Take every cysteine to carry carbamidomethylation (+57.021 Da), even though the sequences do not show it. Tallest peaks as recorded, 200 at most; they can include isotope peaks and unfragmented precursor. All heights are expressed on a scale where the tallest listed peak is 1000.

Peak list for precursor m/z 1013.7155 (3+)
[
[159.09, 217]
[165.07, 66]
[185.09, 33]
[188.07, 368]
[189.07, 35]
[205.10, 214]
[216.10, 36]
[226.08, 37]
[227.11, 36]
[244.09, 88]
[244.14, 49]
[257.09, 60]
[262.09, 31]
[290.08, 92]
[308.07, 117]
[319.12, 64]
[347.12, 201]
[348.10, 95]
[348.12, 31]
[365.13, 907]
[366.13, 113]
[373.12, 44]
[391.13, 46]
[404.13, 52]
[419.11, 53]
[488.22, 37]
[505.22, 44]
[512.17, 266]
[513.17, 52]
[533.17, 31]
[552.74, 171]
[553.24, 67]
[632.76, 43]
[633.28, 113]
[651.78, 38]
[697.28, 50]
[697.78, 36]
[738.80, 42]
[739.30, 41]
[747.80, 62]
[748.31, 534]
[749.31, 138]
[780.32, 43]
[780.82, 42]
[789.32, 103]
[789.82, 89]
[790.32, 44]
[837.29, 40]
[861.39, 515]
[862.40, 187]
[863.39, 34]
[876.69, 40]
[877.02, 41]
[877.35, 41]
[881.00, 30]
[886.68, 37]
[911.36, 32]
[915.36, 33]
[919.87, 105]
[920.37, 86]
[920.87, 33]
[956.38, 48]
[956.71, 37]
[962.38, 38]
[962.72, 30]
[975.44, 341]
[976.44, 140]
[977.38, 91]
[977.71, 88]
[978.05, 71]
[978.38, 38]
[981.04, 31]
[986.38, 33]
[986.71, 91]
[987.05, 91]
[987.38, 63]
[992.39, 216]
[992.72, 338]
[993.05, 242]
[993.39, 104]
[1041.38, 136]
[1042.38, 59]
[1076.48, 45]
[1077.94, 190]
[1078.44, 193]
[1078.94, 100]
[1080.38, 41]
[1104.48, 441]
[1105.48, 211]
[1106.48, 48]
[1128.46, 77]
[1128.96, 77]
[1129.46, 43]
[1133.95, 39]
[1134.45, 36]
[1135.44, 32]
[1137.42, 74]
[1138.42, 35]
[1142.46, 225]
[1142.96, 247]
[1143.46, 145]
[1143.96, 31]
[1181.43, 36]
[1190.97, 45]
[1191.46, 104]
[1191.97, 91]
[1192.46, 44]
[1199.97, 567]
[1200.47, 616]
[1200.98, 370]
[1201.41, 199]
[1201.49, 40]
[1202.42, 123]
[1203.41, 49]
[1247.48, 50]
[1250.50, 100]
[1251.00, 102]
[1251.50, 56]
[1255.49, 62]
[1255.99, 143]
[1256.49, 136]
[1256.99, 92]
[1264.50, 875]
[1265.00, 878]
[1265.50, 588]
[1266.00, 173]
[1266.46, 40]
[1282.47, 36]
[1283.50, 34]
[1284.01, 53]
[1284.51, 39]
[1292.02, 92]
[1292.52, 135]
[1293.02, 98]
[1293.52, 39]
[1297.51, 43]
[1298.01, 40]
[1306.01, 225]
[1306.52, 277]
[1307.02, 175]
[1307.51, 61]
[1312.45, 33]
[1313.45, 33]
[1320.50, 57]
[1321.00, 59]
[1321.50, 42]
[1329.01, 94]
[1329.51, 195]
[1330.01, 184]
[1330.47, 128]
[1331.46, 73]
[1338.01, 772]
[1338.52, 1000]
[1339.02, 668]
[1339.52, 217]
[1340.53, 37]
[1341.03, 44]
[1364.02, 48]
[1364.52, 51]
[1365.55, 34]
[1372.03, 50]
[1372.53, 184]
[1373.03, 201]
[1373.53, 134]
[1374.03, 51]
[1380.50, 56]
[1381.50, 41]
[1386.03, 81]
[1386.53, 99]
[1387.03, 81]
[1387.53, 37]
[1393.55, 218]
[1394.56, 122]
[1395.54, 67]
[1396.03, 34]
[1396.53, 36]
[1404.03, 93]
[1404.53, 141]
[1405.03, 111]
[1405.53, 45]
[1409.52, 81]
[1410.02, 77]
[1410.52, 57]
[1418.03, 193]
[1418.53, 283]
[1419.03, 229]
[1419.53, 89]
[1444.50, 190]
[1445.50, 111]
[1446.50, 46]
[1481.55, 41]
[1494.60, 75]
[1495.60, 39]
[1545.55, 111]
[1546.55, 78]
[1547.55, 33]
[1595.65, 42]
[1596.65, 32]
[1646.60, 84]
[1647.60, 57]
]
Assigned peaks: 159.09 = Imm-W, 205.10 = y1, 216.10 = int. TN, 227.11 = b2-NH3, 244.09 = int. QD, 244.14 = b2, 262.09 = int. TC, 290.08 = int. EC, 308.07 = int. M[Oxidation]C, 347.12 = y2-H2O, 348.12 = y2-H2O M+1, 365.13 = y2, 366.13 = y2 M+1, 373.12 = int. CET-H2O, 391.13 = int. CET, 404.13 = int. CQD, 488.22 = b8++, 505.22 = b4, 512.17 = y3, 513.17 = y3 M+1, 533.17 = int. NECE, 552.74 = b9++, 553.24 = b9++ M+1, 632.76 = b10++, 633.28 = b5, 697.28 = b11++, 697.78 = b11++ M+1, 738.80 = b12-H2O++, 739.30 = b12-H2O++ M+1, 747.80 = b12++, 748.31 = b6, 749.31 = b6 M+1, 789.32 = b13-H2O++, 789.82 = b13-H2O++ M+1, 790.32 = b13-H2O++ M+2, 861.39 = b7, 862.40 = b7 M+1, 863.39 = b7 M+2, 911.36 = b15-NH3++, 919.87 = b15++, 920.37 = b15++ M+1, 920.87 = b15++ M+2, 975.44 = b8, 976.44 = b8 M+1, 977.38 = y7-CH4SO, 978.38 = y7-CH4SO M+1, 992.39 = prec-CH4SO+++, 992.72 = prec-CH4SO+++ M+1, 993.05 = prec-CH4SO+++ M+2, 993.39 = prec-CH4SO+++ M+3, 1041.38 = y7, 1042.38 = y7 M+1, 1076.48 = a9, 1077.94 = b17++, 1078.44 = b17++ M+1, 1078.94 = b17++ M+2, 1104.48 = b9, 1105.48 = b9 M+1, 1106.48 = b9 M+2, 1133.95 = b18-NH3++, 1134.45 = b18-NH3++ M+1, 1137.42 = y17-H2O++, 1142.46 = b18++, 1142.96 = b18++ M+1, 1143.46 = b18++ M+2, 1143.96 = b18++ M+3, 1190.97 = b19-H2O++, 1191.46 = b19-NH3++, 1191.97 = b19-NH3++ M+1, 1192.46 = b19-NH3++ M+2, 1199.97 = b19++, 1200.47 = b19++ M+1, 1200.98 = b19++ M+2, 1201.41 = y8, 1202.42 = y8 M+1, 1203.41 = y8 M+2, 1247.48 = b10-NH3, 1255.49 = b20-H2O++, 1255.99 = b20-NH3++, 1256.49 = b20-NH3++ M+1, 1256.99 = b20-NH3++ M+2, 1266.46 = y9-CH4SO, 1312.45 = y9-H2O, 1313.45 = y9-H2O M+1, 1329.01 = b21-H2O++, 1329.51 = b21-NH3++, 1330.01 = b21-NH3++ M+1, 1338.01 = b21++, 1338.52 = b21++ M+1, 1339.02 = b21++ M+2, 1339.52 = b21++ M+3, 1365.55 = a11, 1380.50 = y10-CH4SO, 1381.50 = y10-CH4SO M+1, 1393.55 = b11, 1394.56 = b11 M+1, 1409.52 = b22-NH3++, 1410.02 = b22-NH3++ M+1, 1410.52 = b22-NH3++ M+2, 1418.03 = b22++, 1418.53 = b22++ M+1, 1419.03 = b22++ M+2, 1419.53 = b22++ M+3, 1444.50 = y10, 1445.50 = y10 M+1, 1446.50 = y10 M+2, 1481.55 = y11-CH4SO, 1494.60 = b12, 1495.60 = b12 M+1, 1545.55 = y11, 1546.55 = y11 M+1, 1547.55 = y11 M+2, 1595.65 = b13, 1596.65 = b13 M+1, 1646.60 = y12, 1647.60 = y12 M+1
Leading candidate: SRTCQDINECETTNECREDEM[Oxidation]CW (confidence 99%)
PTMs: oxidation on M21
Chemical formula: C115H179N37O50S5
Monoisotopic mass: 3038.1205 Da
Error: +1.4 ppm
Neutral mass: 3038.125 Da
Order not shown by the fragments: S1-R2, T3-C4, N14-E15

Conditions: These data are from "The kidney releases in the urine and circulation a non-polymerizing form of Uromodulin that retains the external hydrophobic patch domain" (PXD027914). Origin (species): Homo sapiens. Sample details: method: Orbitrap Fusion Lumos, chymotrypsin digest, EThcD. Cleaved with chymotrypsin. Precursors were fragmented using HCD.